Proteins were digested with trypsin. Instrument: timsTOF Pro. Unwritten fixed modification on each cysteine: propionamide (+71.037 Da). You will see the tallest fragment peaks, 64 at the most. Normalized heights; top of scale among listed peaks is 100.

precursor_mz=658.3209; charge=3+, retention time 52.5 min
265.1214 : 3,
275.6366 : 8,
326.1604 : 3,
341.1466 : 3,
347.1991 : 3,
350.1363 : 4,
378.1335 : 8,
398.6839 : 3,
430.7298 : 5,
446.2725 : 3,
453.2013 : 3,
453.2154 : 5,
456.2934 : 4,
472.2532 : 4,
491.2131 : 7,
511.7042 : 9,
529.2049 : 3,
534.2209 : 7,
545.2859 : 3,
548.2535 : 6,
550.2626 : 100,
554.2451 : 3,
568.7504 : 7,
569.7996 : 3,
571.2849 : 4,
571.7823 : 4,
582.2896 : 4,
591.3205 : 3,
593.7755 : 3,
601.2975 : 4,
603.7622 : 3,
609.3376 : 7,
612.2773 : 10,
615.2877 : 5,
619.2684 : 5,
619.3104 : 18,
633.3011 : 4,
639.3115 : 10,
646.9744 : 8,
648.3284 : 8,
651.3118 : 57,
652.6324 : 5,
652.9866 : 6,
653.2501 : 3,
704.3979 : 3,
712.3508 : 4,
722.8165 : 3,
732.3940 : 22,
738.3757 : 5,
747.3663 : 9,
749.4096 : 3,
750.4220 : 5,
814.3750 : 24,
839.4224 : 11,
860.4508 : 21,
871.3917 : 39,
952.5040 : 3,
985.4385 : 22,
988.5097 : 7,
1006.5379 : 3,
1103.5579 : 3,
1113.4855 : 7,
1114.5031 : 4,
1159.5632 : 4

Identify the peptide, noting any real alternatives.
{"IKDDFLQQNGYTPYDR": "high"}

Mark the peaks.
453.2154: y3
550.2626: y4
275.6366: y4^2+
651.3118: y5
326.1604: y5^2+
814.3750: y6
871.3917: y7
985.4385: y8
1113.4855: y9
619.3104: b5
732.3940: b6
860.4508: b7
430.7298: b7^2+
988.5097: b8
1159.5632: b10
712.3508: b12^2+
633.3011: y5-H2O
398.6839: y6-H2O^2+
548.2535: y9-H2O^2+
612.2773: y10-H2O^2+
601.2975: b5-H2O
571.2849: b10-H2O^2+
571.7823: b10-NH3^2+
704.3979: a6
491.2131: int DDFL

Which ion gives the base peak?
The peak at m/z 550.2626 is the ion y4, which here means the last 4 residues (PYDR), charge 1+.

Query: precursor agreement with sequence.
The calculated value is m/z 658.3182, and the resulting error is +4.2 ppm.

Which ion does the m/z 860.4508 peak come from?
m/z 860.4508 represents b7, namely the first 7 residues (IKDDFLQ), charge 1+.

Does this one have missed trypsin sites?
Missed cleavage count: 1; located after K2.